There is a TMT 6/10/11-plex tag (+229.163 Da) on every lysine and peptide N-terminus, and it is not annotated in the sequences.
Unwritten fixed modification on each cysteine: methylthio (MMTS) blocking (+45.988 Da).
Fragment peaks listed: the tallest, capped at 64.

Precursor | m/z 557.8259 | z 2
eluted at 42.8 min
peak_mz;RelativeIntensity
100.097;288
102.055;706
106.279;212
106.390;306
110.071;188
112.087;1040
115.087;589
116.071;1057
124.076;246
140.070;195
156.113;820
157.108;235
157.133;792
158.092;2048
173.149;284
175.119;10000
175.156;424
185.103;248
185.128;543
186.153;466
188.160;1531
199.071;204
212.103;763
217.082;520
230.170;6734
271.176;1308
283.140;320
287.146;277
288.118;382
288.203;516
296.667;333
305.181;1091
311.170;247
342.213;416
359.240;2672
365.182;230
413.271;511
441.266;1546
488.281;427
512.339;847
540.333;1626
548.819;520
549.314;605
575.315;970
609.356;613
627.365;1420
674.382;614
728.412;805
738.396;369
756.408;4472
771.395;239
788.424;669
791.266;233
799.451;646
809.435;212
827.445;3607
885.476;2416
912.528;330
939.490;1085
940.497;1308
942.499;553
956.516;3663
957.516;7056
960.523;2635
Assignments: 175.119 -> y1 +R; 288.203 -> y2 +L; 359.240 -> y3 +A; 488.281 -> y4 +E; 575.315 -> y5 +S; 674.382 -> y6 +V; 788.424 -> y7 +N; 441.266 -> b2 +PN; 540.333 -> b3 +V; 627.365 -> b4 +S; 756.408 -> b5 +E; 827.445 -> b6 +A; 157.108 -> y1-H2O; 158.092 -> y1-NH3; 271.176 -> y2-NH3; 342.213 -> y3-NH3; 771.395 -> y7-NH3; 609.356 -> b4-H2O; 738.396 -> b5-H2O; 809.435 -> b6-H2O; 413.271 -> a2; 512.339 -> a3; 728.412 -> a5; 799.451 -> a6; 548.819 -> p-H2O++; 549.314 -> p-NH3++; 157.133 -> int(AL-CO); 185.128 -> int(AL); 199.071 -> int(SE-H2O); 217.082 -> int(SE); 288.118 -> int(SEA); 102.055 -> immonium E; 112.087 -> immonium R-NH3; 230.170 -> cleaved tag
Proposed sequence: PNVSEALR - 99%
Molecular formula: C45[13C]4H84N13[15N]O15 | Error: +2.5 ppm | Explained intensity: 62% | Backbone bonds with an ion: 7 of 7 | Protein match: Alpha-ketoglutarate dehydrogenase subunit 4 (KGD4, G1SNJ3) | Protein positions: 108-115

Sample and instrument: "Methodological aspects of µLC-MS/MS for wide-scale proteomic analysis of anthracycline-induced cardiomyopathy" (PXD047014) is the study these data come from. The sample comes from Oryctolagus cuniculus. Recorded for this sample: strain: New Zealand White; material: left ventricular myocardium; tmt channels: daunorubicin-treated and saline control, 3 animals each. Enzymatic digestion was performed using trypsin. Instrument: Q Exactive; fragmentation: HCD.